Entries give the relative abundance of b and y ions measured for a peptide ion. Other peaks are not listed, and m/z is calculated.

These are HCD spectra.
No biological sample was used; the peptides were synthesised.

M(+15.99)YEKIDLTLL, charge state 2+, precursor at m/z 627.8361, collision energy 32
132.1019 79 y1+
245.1860 100 y2+
311.1060 29 b2+
398.6809 19 b6++
440.1486 22 b3+
455.2230 19 b7++
505.7468 24 b8++
681.3276 27 b5+
796.3546 56 b6+
909.4387 53 b7+
1010.4863 99 b8+
1123.5704 14 b9+

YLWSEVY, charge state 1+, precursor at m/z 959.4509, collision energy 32
182.0812 17 y1+
277.1547 100 b2+
281.1496 25 y2+
463.2340 50 b3+
550.2660 43 b4+
679.3086 25 b5+
778.3770 16 b6+

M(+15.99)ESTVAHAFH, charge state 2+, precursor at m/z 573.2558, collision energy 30
156.0768 100 y1+
277.0853 72 b2+
303.1452 25 y2+
364.1173 19 b3+
374.1823 33 y3+
435.2169 20 y8++
511.2412 59 y4+
582.2783 67 y5+
681.3467 41 y6+
782.3944 48 y7+
843.3665 22 b8+
869.4265 84 y8+
990.4349 30 b9+
998.4690 19 y9+